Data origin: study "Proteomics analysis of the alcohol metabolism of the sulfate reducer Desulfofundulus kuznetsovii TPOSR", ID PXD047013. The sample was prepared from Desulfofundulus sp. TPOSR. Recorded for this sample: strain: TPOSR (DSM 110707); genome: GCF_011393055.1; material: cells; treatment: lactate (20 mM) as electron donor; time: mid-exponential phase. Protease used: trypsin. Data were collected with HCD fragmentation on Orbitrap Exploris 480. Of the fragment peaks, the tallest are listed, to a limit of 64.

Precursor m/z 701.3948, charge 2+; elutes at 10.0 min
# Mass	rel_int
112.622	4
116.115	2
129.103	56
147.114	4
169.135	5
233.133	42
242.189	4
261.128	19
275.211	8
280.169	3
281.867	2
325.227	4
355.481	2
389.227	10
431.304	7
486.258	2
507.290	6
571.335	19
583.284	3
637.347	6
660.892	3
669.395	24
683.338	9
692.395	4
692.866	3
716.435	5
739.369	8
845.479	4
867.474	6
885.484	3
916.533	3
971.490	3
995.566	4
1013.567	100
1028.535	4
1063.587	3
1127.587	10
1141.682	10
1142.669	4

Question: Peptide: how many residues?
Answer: Residues: 13.

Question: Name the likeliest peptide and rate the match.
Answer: M(ox)LKPAEGVEGVKK
Reliability: firm, 99%

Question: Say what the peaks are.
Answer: y10 = 1013.57; y1-H2O = 129.10; a2 = 233.13; precursor-CH4SO^2+ = 669.40; y11^2+ = 571.34; b2 = 261.13; b11 = 1127.59; y11 = 1141.68; b3 = 389.23; y2 = 275.21; y4 = 431.30; y10^2+ = 507.29; y7 = 716.44; precursor-H2O^2+ = 692.40; int. LK = 242.19; b3-CH4SO = 325.23; y1 = 147.11; y10-H2O = 995.57; y8 = 845.48; b9 = 971.49; y9 = 916.53; b11-CH4SO = 1063.59; b9^2+ = 486.26